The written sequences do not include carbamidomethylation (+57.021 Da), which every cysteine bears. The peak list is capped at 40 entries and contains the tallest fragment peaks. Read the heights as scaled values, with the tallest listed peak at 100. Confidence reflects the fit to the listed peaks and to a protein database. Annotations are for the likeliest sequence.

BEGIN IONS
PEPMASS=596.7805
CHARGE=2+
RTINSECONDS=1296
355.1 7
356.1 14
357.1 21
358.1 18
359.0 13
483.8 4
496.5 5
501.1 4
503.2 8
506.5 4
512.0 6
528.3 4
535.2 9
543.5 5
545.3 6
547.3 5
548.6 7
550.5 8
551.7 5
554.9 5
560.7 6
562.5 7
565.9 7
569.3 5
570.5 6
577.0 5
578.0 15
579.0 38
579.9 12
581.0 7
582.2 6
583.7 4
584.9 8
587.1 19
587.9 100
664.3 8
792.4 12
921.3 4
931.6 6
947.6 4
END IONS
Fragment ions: p-H2O 2+ = 587.9, y6 = 792.4, y4 = 535.2, y5 = 664.3, b8 = 931.6, y7 = 921.3
Peptide: LGTEQECIDK
P(correct): 99%
Lower-ranked matches: nothing close
Mods: only the fixed ones | Chemical formula: C48H81N13O20S | Precursor error: +1.9 ppm | Explained intensity: 32% | Cleavages seen: 5 of 9 | Species: Eubacterium limosum | Measured neutral mass: 1191.546 Da

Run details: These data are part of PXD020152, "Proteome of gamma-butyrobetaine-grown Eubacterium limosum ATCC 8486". The sample was taken from Eubacterium limosum. Sample conditions: strain: ATCC 8486; genome: CP019962.1; material: cells; treatment: gamma-butyrobetaine as growth substrate; dose: 50 mM; medium: defined anaerobic low salt medium. The protease here was trypsin. Run on Orbitrap Fusion. Fragments were measured at unit resolution, so match them within 0.5 m/z.